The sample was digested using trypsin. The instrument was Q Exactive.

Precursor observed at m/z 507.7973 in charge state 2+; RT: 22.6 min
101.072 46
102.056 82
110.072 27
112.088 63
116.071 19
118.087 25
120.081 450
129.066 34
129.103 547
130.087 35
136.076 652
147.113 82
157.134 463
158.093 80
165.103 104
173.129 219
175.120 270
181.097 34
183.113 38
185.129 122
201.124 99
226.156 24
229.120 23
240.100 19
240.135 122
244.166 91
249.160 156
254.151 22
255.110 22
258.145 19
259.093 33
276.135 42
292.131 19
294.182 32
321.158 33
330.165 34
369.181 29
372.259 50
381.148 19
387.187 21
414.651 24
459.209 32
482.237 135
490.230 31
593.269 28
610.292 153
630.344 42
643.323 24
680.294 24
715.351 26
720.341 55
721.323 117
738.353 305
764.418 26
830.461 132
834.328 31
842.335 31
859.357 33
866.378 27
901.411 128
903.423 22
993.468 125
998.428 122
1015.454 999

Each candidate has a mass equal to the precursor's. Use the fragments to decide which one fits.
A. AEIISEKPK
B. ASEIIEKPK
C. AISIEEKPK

The peptide is AISIEEKPK (C).

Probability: 98%
Fragment annotation:
147.113: y1
244.166: y2
372.259: y3
630.344: y5
830.461: y7
185.129: b2
643.323: b6
129.103: y1-18
130.087: y1-17
226.156: y2-18
254.151: b3-18
157.134: a2
102.056: Imm-E
Probable co-eluting peptide: IYQQGSYR/2 at m/z 507.76, with y1 175.120, y4 482.237, y5 610.292, y6 738.353, y7 901.411